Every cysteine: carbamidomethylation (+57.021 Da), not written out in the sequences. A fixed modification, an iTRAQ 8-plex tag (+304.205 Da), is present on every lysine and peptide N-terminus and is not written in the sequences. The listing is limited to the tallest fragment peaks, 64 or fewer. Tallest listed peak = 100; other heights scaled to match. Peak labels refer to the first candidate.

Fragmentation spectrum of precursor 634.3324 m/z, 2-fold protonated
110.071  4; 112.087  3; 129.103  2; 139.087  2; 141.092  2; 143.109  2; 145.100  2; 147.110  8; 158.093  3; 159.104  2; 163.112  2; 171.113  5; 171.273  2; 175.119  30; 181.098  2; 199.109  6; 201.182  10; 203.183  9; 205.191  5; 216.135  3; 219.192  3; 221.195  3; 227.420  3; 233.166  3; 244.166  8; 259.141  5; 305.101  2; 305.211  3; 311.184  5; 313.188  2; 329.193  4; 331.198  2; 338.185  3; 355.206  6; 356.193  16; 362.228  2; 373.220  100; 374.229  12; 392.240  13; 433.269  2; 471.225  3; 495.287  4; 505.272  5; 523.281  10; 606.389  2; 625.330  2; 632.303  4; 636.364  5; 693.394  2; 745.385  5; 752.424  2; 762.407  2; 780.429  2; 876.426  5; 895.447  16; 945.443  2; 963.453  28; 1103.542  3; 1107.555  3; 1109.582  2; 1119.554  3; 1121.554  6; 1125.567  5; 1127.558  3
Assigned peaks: {"175.119": "y1", "373.220": "y3", "632.303": "y6", "745.385": "y7", "876.426": "y8", "392.240": "b1", "523.281": "b2", "636.364": "b3", "693.394": "b4", "780.429": "b5", "895.447": "b6", "158.093": "y1-NH3", "259.141": "y2-NH3", "355.206": "y3-H2O", "356.193": "y3-NH3", "471.225": "y4-NH3", "505.272": "b2-H2O", "762.407": "b5-H2O", "495.287": "a2", "752.424": "a5", "625.330": "prec-H2O++", "171.113": "internal LG", "181.098": "internal PT-H2O", "199.109": "internal PT", "112.087": "Imm-R-NH3", "305.211": "tag ion"}
Putative peptide: SMLGSDPTR
How sure: almost certain
Modified residues: only the fixed ones
Formula: C45[13C]7H90N15[15N]O18S
Calculated monoisotopic mass: 1266.6545 Da
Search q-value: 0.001

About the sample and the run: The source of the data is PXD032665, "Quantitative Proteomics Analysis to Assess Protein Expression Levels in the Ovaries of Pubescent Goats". The sample under study is from Capra hircus. Experimental condition: strain: Anhui white goat; material: ovary; itraq mix: prepubertal and pubertal ovaries. The peptides result from digestion with trypsin. Acquired on Q Exactive HF.